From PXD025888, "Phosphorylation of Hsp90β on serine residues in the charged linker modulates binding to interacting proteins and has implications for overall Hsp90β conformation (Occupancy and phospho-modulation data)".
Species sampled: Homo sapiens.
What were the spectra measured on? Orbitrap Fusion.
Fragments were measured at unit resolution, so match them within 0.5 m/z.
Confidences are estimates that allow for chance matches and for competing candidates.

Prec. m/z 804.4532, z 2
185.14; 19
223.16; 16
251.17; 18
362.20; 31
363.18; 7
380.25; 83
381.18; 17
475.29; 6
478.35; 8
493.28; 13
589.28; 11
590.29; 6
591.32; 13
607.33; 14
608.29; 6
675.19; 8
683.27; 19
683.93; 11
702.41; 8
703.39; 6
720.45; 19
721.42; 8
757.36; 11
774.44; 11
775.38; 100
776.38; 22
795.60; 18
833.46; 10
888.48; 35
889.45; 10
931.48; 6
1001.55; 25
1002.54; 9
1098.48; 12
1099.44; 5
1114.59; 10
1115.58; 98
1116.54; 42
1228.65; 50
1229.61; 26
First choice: ELHINLIPNK[Label:13C(6)15N(2)]QDR[Label:13C(6)15N(4)] (0.99)
Molecular formula: C57[13C]12H116N16[15N]6O21; Mass error: +0.5 ppm; Share of listed intensity explained: 84%; Backbone bonds with an ion: 7 of 12; Species: Homo sapiens
Fragment assignments: y_1 185.14, y_6 775.38, y_7 888.48, y_8 1001.55, y_9 1115.58, y_10 1228.65, y_11(2+) 683.27, b_3 380.25, b_4 493.28, b_5 607.33, b_6 720.45, b_7 833.46, y_6-18 757.36, b_3-18 362.20, b_4-18 475.29, b_5-18 589.28, b_6-18 702.41, prec-18(2+) 795.60, b_3 iso1 381.18, b_5 iso1 608.29, b_6 iso1 721.42, y_6 iso1 776.38, y_7 iso1 889.45, y_8 iso1 1002.54, y_9 iso1 1116.54, y_10 iso1 1229.61